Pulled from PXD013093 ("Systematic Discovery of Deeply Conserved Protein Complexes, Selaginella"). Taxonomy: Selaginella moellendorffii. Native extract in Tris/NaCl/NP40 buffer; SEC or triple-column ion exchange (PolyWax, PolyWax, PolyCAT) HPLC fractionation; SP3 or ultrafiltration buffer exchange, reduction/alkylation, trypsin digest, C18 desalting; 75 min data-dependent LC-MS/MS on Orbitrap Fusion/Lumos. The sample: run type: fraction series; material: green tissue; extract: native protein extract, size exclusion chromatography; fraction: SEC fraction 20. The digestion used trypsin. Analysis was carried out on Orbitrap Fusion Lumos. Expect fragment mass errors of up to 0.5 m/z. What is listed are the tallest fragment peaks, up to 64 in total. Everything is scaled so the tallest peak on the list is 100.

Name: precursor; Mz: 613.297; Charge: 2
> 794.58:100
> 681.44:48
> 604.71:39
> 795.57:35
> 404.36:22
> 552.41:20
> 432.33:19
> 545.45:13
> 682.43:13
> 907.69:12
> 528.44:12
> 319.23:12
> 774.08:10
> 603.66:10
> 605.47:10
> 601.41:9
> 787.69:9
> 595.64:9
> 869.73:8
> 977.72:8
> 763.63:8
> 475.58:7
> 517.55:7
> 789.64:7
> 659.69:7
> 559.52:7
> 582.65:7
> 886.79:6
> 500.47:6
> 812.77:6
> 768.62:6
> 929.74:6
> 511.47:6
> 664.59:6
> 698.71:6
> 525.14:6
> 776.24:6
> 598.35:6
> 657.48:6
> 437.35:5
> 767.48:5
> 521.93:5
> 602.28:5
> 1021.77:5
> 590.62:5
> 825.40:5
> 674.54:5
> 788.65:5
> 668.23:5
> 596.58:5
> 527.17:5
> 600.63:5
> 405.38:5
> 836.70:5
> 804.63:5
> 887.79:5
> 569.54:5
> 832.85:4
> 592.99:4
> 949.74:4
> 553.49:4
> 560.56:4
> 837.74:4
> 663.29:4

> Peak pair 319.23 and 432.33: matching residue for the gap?
Measured gap 113.10 versus residue mass 113.08: a match to leucine or isoleucine (L/I).

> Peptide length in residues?
Length: 10 residues.

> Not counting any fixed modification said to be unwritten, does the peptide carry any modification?
No, there is none to report.

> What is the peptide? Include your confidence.
FGNILEDFDR
Probability correct: 0.99

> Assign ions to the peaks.
  319.23 b3
  404.36 a4
  432.33 b4
  437.35 y3
  528.44 b5-NH3
  545.45 b5
  552.41 y4
  553.49 y4 M+1
  604.71 precursor-H2O^2
  657.48 b6-NH3
  674.54 b6
  681.44 y5
  682.43 y5 M+1
  789.64 b7
  794.58 y6
  795.57 y6 M+1
  907.69 y7